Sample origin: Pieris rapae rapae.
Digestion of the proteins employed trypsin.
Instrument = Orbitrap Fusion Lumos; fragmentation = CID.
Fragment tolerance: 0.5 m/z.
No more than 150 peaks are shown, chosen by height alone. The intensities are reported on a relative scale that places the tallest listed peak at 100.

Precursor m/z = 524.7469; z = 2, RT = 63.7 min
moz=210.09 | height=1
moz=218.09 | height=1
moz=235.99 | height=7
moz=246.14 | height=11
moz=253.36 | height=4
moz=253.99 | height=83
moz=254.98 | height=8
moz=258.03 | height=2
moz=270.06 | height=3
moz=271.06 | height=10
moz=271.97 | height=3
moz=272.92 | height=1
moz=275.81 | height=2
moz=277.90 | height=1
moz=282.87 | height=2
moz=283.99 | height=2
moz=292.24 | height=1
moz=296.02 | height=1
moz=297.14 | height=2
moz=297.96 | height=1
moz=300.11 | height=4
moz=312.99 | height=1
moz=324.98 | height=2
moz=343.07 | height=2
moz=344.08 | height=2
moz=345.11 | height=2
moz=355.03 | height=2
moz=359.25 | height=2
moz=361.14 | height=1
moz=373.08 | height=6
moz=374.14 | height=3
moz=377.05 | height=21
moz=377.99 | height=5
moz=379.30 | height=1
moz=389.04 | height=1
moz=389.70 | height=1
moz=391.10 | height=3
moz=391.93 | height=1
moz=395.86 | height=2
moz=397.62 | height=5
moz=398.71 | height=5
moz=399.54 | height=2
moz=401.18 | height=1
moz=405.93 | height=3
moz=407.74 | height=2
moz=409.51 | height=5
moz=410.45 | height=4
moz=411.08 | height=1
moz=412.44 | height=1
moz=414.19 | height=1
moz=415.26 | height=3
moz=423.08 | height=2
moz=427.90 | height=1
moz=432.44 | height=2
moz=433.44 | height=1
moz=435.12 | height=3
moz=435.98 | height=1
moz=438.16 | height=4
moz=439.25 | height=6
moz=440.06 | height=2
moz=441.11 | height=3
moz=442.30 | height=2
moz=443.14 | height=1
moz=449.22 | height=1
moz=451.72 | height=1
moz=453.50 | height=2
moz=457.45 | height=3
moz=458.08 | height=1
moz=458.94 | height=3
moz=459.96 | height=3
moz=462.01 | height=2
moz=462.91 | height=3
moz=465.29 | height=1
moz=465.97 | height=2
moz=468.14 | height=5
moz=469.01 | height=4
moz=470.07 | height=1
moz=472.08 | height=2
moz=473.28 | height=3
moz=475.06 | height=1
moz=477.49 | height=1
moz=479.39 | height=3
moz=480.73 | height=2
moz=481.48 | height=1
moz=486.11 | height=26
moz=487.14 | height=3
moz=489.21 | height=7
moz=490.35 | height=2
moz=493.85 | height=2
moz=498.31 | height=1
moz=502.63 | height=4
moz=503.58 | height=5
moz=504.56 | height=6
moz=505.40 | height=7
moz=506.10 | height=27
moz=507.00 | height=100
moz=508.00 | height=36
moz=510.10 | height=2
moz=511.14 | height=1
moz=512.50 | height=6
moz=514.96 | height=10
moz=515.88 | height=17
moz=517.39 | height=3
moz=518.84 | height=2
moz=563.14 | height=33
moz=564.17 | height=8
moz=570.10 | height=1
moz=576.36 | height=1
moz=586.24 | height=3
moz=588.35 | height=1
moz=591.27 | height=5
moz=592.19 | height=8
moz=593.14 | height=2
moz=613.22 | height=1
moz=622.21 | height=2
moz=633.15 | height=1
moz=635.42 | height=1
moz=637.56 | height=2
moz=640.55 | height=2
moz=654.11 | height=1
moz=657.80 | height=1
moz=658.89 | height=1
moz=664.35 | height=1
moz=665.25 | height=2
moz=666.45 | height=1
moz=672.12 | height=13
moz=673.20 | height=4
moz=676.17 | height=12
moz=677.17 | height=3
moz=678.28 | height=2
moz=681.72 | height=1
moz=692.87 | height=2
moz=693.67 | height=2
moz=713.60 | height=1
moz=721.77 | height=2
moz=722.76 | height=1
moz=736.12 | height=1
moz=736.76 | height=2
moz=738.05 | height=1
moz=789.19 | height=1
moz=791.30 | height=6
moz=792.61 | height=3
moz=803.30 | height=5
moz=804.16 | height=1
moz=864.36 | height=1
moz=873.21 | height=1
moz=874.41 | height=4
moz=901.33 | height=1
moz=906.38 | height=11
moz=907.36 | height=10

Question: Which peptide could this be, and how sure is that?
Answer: AADDLWMAR
Confidence: 99%
Runners-up: none close

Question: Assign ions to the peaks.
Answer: 563.14 y4; 486.11 b5; 377.05 y3; 515.88 prec-H2O++; 672.12 b6; 676.17 y5; 906.38 y7; 246.14 y2; 564.17 y4 iso1; 791.30 y6; 373.08 b4; 803.30 b7; 468.14 b5-H2O; 377.99 y3 iso1; 673.20 b6 iso1; 677.17 y5 iso1; 487.14 b5 iso1; 355.03 b4-H2O; 804.16 b7 iso1

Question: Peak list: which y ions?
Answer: y2, y3, y4, y5, y6 and y7.

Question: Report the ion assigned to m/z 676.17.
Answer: What appears at m/z 676.17 is y5, namely the last 5 residues (LWMAR), charge 1+.